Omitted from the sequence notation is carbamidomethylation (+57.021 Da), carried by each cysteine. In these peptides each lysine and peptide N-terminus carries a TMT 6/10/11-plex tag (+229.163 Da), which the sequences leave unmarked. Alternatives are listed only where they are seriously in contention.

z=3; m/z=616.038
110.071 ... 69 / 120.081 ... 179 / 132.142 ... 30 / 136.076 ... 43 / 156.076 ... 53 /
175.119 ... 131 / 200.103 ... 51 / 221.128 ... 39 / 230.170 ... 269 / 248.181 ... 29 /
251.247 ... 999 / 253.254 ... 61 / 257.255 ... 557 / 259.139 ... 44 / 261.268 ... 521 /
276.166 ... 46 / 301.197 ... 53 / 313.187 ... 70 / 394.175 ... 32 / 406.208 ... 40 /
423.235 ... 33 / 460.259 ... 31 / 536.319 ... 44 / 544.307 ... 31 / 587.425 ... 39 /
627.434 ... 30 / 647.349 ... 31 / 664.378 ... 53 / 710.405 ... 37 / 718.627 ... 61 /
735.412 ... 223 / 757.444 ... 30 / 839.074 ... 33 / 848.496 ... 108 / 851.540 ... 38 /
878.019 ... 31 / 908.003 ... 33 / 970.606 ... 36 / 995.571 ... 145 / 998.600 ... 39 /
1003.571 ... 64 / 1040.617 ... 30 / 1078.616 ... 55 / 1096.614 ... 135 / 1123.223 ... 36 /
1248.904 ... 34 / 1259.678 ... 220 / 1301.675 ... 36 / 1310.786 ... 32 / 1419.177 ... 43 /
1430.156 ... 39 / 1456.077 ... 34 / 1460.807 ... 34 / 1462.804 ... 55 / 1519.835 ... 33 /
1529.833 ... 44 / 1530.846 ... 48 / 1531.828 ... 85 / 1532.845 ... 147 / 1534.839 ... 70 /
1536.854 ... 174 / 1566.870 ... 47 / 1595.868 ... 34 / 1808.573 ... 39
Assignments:
| m/z | ion |
|---|---|
| 120.081 | imm(F) |
| 136.076 | imm(Y) |
| 175.119 | y1 |
| 230.170 | tag ion |
| 259.139 | y2-17 |
| 276.166 | y2 |
| 313.187 | internal IAQ |
| 406.208 | y3-17 |
| 423.235 | y3 |
| 536.319 | y4 |
| 587.425 | b1 |
| 647.349 | y5-17 |
| 664.378 | y5 |
| 735.412 | y6 |
| 848.496 | y7 |
| 851.540 | b3 |
| 970.606 | a4 |
| 995.571 | y8 |
| 998.600 | b4 |
| 1096.614 | y9 |
| 1259.678 | y10 |
| 1310.786 | b7 |
Peptide: KYTFIAQLFTR
Est. probability: 99%
Runners-up: none
Modifications: only the fixed ones; Molecular formula: C83[13C]8H142N18[15N]2O20; Theoretical neutral mass: 1845.0918 Da; Matched intensity: 33%; Bonds covered: 10 of 10; From protein: Uncharacterized protein (MGAL_10B005637, A0A8B6FYG0); Protein's organism: Mytilus galloprovincialis; Stretches of unproven order: none

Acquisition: Source organism: Mytilus galloprovincialis. The sample: run type: fraction series; material: gills; mixed conditions: control, solvent control (acetone) and TDCPP 10 µg/L at 7 and 28 days; extract: high pH reversed-phase peptide fraction; fraction: fraction 8. Cleavage enzyme: trypsin. Note that the instrument was LTQ Orbitrap Elite.